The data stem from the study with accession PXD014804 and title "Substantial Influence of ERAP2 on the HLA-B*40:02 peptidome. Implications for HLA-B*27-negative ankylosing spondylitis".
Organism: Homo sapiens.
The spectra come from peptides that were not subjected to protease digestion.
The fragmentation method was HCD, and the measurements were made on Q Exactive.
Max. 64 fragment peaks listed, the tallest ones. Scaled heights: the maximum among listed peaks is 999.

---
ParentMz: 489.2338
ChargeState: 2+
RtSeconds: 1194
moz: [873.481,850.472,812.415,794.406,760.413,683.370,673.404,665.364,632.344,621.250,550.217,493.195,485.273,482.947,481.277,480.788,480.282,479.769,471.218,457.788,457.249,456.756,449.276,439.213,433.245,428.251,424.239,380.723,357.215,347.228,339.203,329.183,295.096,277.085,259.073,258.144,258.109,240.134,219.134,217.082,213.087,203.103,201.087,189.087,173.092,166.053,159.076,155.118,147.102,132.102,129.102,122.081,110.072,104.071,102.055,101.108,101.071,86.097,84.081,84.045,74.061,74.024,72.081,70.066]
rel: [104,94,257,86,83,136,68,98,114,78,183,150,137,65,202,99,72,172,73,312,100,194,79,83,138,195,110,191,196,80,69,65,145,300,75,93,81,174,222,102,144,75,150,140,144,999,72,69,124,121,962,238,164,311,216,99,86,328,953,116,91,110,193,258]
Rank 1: KEVAGPTEM[+15.9949] (confidence 0.99)
PTMs: oxidation on M9
Calculated monoisotopic mass: 976.4535 Da
Error: -0.5 ppm
Backbone bonds with an ion: 6 of 8
Residues whose order the peaks leave open: K1-E2, P6-T7
Matched peaks: imm(P) 70.066, imm(V) 72.081, imm(T) 74.061, imm(E-H2O) 84.045, imm(K-NH3) 84.081, a1 101.108, imm(E) 102.055, y1 166.053, b2-H2O 240.134, b2 258.144, y2-H2O 277.085, y2 295.096, b3-H2O 339.203, b3 357.215, b4 428.251, b5 485.273, y4 493.195, y5 550.217, y6 621.250, b7-H2O 665.364, b7 683.370, b8-H2O 794.406, b8 812.415